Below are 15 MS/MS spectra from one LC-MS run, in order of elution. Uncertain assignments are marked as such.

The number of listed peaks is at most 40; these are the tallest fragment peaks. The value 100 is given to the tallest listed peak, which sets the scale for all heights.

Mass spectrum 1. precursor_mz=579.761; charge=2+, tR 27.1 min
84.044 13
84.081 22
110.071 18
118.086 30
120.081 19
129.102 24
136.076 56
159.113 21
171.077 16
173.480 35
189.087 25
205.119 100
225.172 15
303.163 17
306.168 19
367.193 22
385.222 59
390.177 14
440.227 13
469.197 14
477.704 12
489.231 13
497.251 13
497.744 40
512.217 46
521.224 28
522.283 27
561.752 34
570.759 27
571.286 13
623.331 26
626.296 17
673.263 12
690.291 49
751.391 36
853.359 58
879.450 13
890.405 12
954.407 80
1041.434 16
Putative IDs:
- KM[+15.9949]DQGNYTSV	85%
Formula: C47H75N13O19S
Calculated mass: 1157.5023 Da
Bond coverage: 4 of 9
Measured neutral mass: 1157.507 Da
Matched peaks: 84.044 = imm Q-NH3 | 84.081 = imm K-NH3 | 118.086 = y1 | 136.076 = imm Y | 171.077 = int(TS-H2O) | 189.087 = int(TS) | 205.119 = y2 | 306.168 = y3 | 469.197 = b8-NH3^2 | 477.704 = b8^2 | 512.217 = b9-H2O^2 | 521.224 = b9^2 | 570.759 = parent-H2O^2 | 626.296 = b6-CH4SO | 673.263 = b6-NH3 | 690.291 = b6 | 853.359 = b7 | 890.405 = b8-CH4SO | 954.407 = b8 | 1041.434 = b9
Probable second peptide in the scan: RLDHTQQNF, charge 2, m/z 579.79; its peaks: 385.222 = b3 | 522.283 = b4 | 623.331 = b5 | 751.391 = b6 | 879.450 = b7

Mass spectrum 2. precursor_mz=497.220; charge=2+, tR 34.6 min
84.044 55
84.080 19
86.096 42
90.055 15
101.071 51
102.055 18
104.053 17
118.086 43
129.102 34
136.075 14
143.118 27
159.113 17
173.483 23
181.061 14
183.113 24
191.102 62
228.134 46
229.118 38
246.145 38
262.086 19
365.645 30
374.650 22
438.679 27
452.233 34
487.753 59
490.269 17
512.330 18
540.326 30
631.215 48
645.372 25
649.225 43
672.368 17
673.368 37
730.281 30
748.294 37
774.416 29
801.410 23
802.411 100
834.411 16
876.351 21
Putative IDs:
- NM[+15.9949]QDGSVQV	95%
Formula: C38H64N12O17S
Calculated mass: 992.4233 Da
Bond coverage: 4 of 8
Measured neutral mass: 992.425 Da
Matched peaks: 84.044 = imm Q-NH3 | 101.071 = imm Q | 104.053 = imm M | 118.086 = y1 | 228.134 = y2-H2O | 229.118 = y2-NH3 | 246.145 = y2 | 262.086 = b2 | 631.215 = b6-H2O | 649.225 = b6 | 730.281 = b7-H2O | 748.294 = b7 | 876.351 = b8

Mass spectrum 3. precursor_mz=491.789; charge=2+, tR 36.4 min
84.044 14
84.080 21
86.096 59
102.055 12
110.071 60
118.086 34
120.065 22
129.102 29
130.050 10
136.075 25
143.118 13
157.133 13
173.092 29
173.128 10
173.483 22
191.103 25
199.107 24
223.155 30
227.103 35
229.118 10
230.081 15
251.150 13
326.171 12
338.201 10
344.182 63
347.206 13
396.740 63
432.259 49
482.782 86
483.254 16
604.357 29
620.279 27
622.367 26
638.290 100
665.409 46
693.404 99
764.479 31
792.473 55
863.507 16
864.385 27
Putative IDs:
- RLPPASAVAT	90%
Formula: C43H75N13O13
Calculated mass: 981.5607 Da
Bond coverage: 4 of 9
Measured neutral mass: 981.563 Da
Matched peaks: 86.096 = imm L/I | 102.055 = y1-H2O | 120.065 = y1 | 173.092 = y2-H2O | 191.103 = y2 | 338.201 = b7-H2O^2 | 347.206 = b7^2 | 396.740 = b8^2 | 432.259 = b9^2 | 482.782 = parent-H2O^2 | 604.357 = b6-H2O | 622.367 = b6 | 665.409 = a7 | 693.404 = b7 | 764.479 = a8 | 792.473 = b8 | 863.507 = b9

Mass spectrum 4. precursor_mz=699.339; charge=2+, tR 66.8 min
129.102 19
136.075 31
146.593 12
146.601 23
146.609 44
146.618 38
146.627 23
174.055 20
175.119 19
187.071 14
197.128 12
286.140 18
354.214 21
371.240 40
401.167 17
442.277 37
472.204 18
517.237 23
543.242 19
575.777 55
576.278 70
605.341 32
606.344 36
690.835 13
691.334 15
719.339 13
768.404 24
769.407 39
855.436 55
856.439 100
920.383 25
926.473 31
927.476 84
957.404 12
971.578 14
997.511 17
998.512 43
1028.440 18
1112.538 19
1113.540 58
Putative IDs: not identified
Measured neutral mass: 1396.663 Da

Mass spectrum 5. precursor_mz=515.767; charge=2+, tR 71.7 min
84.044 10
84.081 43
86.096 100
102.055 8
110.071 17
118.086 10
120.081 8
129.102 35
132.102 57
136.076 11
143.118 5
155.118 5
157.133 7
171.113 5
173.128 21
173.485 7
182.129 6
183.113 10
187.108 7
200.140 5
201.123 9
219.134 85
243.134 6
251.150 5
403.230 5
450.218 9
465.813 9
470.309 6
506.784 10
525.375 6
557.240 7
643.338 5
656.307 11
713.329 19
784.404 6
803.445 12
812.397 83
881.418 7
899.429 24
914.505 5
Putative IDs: not identified
Measured neutral mass: 1029.519 Da

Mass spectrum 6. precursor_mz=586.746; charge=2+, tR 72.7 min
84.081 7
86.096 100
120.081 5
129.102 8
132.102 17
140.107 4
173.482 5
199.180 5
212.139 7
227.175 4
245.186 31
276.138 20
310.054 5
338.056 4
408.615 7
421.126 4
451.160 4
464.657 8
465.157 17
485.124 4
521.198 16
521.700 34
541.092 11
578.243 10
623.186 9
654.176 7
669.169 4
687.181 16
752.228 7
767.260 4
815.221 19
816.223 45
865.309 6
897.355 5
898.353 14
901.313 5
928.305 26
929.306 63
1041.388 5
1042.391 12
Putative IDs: none found
Measured neutral mass: 1171.477 Da

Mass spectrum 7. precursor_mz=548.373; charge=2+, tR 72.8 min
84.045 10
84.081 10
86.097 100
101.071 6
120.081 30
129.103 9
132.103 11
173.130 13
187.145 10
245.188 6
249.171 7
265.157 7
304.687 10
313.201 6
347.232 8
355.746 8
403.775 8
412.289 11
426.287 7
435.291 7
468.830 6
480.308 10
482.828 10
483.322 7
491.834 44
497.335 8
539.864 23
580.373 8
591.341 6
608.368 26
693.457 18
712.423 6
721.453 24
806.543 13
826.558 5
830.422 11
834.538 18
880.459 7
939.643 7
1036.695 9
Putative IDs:
- RLARQLLLL	98%
Formula: C50H94N16O11
Calculated mass: 1094.7288 Da
Bond coverage: 6 of 8
Measured neutral mass: 1094.731 Da
Matched peaks: 84.045 = imm Q-NH3 | 86.097 = imm L/I | 101.071 = imm Q | 132.103 = y1 | 245.188 = y2 | 249.171 = b4^2 | 304.687 = b5-NH3^2 | 313.201 = b5^2 | 426.287 = b7^2 | 480.308 = b4-NH3 | 482.828 = b8^2 | 497.335 = b4 | 539.864 = parent-NH3^2 | 608.368 = b5-NH3 | 721.453 = b6-NH3 | 826.558 = y7 | 834.538 = b7-NH3 | 939.643 = y8

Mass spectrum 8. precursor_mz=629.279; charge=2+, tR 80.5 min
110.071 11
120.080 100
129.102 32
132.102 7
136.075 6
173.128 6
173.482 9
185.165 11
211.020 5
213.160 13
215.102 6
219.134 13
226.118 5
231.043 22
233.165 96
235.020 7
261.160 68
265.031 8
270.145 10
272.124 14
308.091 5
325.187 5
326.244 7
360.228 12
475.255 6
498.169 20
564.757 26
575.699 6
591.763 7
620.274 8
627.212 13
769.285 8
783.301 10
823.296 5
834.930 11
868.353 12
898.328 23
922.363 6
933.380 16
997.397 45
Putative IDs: not identified
Measured neutral mass: 1256.543 Da

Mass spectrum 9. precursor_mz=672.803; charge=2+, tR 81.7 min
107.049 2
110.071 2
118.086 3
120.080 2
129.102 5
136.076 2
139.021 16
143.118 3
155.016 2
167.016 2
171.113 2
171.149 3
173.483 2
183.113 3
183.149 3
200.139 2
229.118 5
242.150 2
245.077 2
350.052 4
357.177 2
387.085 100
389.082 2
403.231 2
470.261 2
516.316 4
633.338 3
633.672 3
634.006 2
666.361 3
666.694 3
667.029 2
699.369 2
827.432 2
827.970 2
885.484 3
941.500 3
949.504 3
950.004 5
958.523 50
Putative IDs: unidentified
Measured neutral mass: 1343.591 Da

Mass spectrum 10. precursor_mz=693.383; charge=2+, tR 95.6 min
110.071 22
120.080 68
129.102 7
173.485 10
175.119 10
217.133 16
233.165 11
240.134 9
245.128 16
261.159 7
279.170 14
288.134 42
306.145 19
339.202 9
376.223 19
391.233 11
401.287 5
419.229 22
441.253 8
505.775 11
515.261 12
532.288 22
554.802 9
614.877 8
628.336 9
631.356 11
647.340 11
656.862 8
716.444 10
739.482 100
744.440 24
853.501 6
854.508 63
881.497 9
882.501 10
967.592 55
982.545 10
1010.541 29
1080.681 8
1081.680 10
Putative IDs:
- RLFDVLHEPFL	98%
Formula: C67H100N16O16
Calculated mass: 1384.7503 Da
Bond coverage: 6 of 10
Measured neutral mass: 1384.751 Da
Matched peaks: 110.071 = imm H | 120.080 = imm F | 261.159 = y2-H2O | 279.170 = y2 | 376.223 = y3 | 441.253 = b7^2 | 505.775 = b8^2 | 515.261 = b4-NH3 | 532.288 = b4 | 631.356 = b5 | 716.444 = a6 | 744.440 = b6 | 853.501 = a7 | 881.497 = b7 | 882.501 = b7+i | 982.545 = a8 | 1010.541 = b8

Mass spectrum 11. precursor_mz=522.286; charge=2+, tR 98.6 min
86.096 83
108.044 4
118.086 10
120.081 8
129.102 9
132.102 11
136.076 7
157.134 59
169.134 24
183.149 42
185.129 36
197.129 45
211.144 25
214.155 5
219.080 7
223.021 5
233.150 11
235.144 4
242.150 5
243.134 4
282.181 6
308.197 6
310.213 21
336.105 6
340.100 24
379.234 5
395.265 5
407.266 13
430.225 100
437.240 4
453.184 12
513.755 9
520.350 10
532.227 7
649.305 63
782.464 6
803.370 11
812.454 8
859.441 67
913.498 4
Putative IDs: no peptide assigned
Measured neutral mass: 1042.557 Da

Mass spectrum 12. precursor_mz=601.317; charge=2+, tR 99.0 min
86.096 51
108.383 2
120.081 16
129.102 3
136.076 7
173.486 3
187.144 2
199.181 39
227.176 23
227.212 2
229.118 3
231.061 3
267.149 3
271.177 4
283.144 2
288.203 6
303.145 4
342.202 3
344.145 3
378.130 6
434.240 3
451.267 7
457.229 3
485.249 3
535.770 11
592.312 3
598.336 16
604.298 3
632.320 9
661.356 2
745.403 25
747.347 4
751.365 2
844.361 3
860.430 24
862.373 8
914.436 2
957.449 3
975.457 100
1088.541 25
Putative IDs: none found
Measured neutral mass: 1200.619 Da

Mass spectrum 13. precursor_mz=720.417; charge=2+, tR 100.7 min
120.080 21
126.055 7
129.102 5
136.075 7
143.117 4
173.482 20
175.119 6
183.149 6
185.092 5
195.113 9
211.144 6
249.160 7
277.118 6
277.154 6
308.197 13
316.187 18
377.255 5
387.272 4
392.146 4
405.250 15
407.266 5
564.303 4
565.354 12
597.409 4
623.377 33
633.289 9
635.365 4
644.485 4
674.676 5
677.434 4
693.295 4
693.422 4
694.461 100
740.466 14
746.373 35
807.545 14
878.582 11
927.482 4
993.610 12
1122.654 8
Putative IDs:
- GLFEDALPPIVLR	99%
Formula: C68H110N16O18
Calculated mass: 1438.8184 Da
Bond coverage: 9 of 12
Measured neutral mass: 1438.819 Da
Matched peaks: 120.080 = imm F | 143.117 = a2 | 175.119 = y1 | 183.149 = int(LP-CO) | 195.113 = int(PP) | 211.144 = int(LP) | 277.118 = int(FE) | 308.197 = int(LPP) | 387.272 = y3 | 392.146 = int(FED) | 407.266 = int(PPIV) | 597.409 = y5 | 633.289 = b6 | 635.365 = y11^2 | 677.434 = y6-NH3 | 694.461 = y6 | 746.373 = b7 | 807.545 = y7 | 878.582 = y8 | 993.610 = y9 | 1122.654 = y10

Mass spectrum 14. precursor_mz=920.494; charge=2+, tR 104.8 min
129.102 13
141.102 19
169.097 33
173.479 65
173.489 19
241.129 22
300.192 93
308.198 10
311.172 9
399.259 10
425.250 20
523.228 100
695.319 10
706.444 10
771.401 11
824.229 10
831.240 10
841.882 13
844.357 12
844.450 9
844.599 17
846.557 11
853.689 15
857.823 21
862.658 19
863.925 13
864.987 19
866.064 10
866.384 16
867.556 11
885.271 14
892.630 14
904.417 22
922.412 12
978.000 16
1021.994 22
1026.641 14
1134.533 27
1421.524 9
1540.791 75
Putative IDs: unknown
Measured neutral mass: 1838.973 Da

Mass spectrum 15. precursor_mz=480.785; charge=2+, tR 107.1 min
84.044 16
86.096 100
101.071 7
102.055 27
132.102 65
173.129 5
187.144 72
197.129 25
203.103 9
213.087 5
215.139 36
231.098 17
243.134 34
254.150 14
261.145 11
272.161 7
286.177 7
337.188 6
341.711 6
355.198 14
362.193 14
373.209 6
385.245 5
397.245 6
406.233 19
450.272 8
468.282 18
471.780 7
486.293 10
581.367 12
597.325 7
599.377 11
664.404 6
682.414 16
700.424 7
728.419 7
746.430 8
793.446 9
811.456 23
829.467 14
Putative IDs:
- GTITLITEL	98%
Formula: C43H77N9O15
Calculated mass: 959.5539 Da
Bond coverage: 6 of 8
Measured neutral mass: 959.555 Da
Matched peaks: 84.044 = imm E-H2O | 86.096 = imm L/I | 102.055 = imm E | 132.102 = y1 | 187.144 = int(TI-CO) | 197.129 = int(TI-H2O) | 203.103 = int(TE-CO) | 213.087 = int(TE-H2O) | 215.139 = int(TI) | 231.098 = int(TE) | 243.134 = y2-H2O | 254.150 = b3-H2O | 261.145 = y2 | 272.161 = b3 | 355.198 = b4-H2O | 362.193 = y3 | 373.209 = b4 | 468.282 = b5-H2O | 471.780 = parent-H2O^2 | 486.293 = b5 | 581.367 = b6-H2O | 599.377 = b6 | 682.414 = b7-H2O | 700.424 = b7 | 811.456 = b8-H2O | 829.467 = b8

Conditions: The analysed material came from Homo sapiens. Sample details: run type: fraction series; strain: SK-N-MC expressing HLA-A*02:01; material: cells; health: Ewing sarcoma; treatment: interferon gamma; dose: 100 IU/mL; time: 24 h; extract: HLA class I peptides (bb7.2 immunoprecipitation); fraction: 1. Take into account that no protease digestion was applied to these peptides. Measured on Orbitrap Fusion (HCD).